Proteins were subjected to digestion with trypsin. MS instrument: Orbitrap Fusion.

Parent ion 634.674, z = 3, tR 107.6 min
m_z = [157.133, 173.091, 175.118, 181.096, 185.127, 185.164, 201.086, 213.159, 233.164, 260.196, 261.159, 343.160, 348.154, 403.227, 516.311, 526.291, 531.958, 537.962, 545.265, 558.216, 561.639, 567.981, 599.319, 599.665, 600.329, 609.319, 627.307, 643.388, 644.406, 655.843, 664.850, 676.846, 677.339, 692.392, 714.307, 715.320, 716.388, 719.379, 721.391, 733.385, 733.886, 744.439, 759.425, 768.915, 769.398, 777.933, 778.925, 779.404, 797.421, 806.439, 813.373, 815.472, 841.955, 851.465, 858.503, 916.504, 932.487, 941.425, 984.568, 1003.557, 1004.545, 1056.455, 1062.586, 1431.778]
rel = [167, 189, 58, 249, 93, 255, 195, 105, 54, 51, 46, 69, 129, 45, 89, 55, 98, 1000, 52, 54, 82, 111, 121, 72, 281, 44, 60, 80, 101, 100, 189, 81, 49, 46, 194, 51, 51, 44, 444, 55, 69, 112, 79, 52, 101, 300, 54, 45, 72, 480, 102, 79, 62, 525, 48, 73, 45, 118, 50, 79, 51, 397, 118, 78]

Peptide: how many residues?
Its length is 16 residues.

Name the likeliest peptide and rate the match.
AEFLLEHGFVDKIVER
Confidence in the match: secure, 99%

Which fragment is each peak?
175.118 = y1; 403.227 = y3; 516.311 = y4; 644.406 = y5; 759.425 = y6; 858.503 = y7; 1062.586 = y9; 600.329 = y10(2+); 664.850 = y11(2+); 721.391 = y12(2+); 777.933 = y13(2+); 851.465 = y14(2+); 567.981 = y14(3+); 201.086 = b2; 348.154 = b3; 655.843 = y11-H2O(2+); 173.091 = a2